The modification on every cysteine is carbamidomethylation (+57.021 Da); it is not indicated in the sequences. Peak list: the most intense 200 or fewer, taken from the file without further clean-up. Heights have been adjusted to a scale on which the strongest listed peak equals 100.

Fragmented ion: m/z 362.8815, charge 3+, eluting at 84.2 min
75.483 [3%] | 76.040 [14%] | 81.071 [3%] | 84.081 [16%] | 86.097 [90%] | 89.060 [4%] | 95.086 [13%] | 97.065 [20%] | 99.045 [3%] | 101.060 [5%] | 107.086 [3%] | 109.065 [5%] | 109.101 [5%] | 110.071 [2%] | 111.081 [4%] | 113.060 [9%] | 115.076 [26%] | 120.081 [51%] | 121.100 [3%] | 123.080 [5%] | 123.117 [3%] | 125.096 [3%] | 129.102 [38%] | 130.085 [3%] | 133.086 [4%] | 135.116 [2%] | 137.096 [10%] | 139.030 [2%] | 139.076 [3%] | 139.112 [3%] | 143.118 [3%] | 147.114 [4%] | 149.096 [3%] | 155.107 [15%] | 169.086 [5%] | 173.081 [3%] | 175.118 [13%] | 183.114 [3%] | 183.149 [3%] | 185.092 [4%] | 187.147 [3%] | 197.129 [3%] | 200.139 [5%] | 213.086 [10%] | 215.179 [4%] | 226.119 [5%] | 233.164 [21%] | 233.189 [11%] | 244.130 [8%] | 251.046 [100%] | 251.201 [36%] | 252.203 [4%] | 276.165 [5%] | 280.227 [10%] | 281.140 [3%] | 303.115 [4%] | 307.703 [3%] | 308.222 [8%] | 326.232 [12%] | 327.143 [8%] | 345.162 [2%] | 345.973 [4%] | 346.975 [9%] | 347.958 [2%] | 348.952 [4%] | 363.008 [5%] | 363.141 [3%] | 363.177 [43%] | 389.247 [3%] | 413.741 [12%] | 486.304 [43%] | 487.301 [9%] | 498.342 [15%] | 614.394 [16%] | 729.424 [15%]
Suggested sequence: IFPDKPITR (0.99)
Mass error: -0.6 ppm
Explained intensity: 35%
Bond coverage: 7 of 8
Peak annotations: y1 +R at 175.12; y2 +T at 276.17; y3 +I at 389.25; y4 +P at 486.30; y5 +K at 614.39; y5^2 at 307.70; y6 +D at 729.42; y7^2 +P at 413.74; a2 at 233.16; immonium K-17 at 84.08; immonium L/I at 86.10; immonium F at 120.08; y4 isotope at 487.30

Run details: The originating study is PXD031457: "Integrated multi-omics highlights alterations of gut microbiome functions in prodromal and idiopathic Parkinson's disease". Sample details: organism: human gut metagenome; material: feces. Digestion protease: trypsin. Recorded on Q Exactive HF.